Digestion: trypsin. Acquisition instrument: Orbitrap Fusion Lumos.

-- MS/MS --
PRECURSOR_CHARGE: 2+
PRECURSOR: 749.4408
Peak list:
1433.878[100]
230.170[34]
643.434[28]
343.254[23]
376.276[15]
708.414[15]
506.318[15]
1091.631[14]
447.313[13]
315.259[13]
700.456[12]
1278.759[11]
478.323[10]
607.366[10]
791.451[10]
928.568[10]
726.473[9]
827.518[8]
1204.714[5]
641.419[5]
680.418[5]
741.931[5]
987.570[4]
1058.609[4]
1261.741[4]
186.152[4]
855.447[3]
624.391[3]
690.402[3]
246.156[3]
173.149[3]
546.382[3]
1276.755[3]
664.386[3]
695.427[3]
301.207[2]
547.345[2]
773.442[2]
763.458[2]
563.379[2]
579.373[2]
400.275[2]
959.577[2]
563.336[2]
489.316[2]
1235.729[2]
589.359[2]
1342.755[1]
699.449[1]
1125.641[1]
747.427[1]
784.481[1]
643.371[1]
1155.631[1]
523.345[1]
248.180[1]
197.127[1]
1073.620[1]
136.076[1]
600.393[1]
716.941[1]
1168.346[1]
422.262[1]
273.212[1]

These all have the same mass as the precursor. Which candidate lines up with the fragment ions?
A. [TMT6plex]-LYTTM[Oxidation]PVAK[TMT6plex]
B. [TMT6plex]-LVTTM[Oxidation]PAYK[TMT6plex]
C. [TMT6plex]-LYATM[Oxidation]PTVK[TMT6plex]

A, sequence [TMT6plex]-LYTTM[Oxidation]PVAK[TMT6plex]. Totals of matched b and y ions: 10 for A, 4 for B and 4 for C.

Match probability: 99%
Assigned peaks: 230.170 -> intact tag, 643.434 -> y4, 343.254 -> b1, 376.276 -> y1, 708.414 -> b4, 506.318 -> b2, 1091.631 -> y8-CH4SO, 447.313 -> y2, 315.259 -> a1, 478.323 -> a2, 607.366 -> b3, 791.451 -> b5-CH4SO, 928.568 -> y7-CH4SO, 726.473 -> y5-CH4SO, 827.518 -> y6-CH4SO, 680.418 -> a4, 987.570 -> b7-CH4SO, 1058.609 -> b8-CH4SO, 855.447 -> b5, 690.402 -> b4-H2O, 546.382 -> y3, 773.442 -> y5-NH3, 579.373 -> a3, 589.359 -> b3-H2O, 1155.631 -> y8, 136.076 -> Y immonium